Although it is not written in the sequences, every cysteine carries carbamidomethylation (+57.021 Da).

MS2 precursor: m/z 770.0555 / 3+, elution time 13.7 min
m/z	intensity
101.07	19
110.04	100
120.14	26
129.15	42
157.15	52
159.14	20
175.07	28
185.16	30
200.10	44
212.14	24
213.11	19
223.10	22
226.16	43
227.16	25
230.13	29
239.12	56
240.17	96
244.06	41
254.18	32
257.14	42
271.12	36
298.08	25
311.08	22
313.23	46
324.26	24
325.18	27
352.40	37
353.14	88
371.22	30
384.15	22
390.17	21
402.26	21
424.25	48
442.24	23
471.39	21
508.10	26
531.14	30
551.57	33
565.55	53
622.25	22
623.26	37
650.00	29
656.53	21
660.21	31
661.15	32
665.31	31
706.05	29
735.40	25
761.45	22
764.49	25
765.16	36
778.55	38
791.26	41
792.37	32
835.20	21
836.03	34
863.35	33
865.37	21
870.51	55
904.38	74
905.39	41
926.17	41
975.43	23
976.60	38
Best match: QQLAQALQEHWALMEELNR [secure, 99%]
Mods: none
Formula: C100H158N30O31S
Monoisotopic mass: 2307.1430 Da
Precursor mass error: +0.7 ppm
Explained intensity: 33%
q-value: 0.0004
Precursor neutral mass: 2307.145 Da
Residues whose order the peaks leave open: L3-Q5, Q8-E9, H10-W11, L17-N18
Peaks accounted for: {"175.07": "y1", "402.26": "y3", "531.14": "y4", "660.21": "y5", "791.26": "y6", "904.38": "y7", "975.43": "y8", "650.00": "y10^2", "778.55": "y12^2", "835.20": "y13^2", "870.51": "y14^2", "257.14": "b2", "271.12": "y2-H2O", "384.15": "y3-H2O", "622.25": "b6-H2O", "735.40": "b7-H2O", "101.07": "a1", "623.26": "y15^3 or b6-NH3", "110.04": "imm(H)", "159.14": "imm(W)", "905.39": "y7 iso1"}

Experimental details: Spectral libraries for DIA and PRM assays of viral proteins were also generated. The digest was prepared with trypsin. Acquisition instrument: Orbitrap Fusion Lumos. Fragment m/z values are accurate only to about 0.5.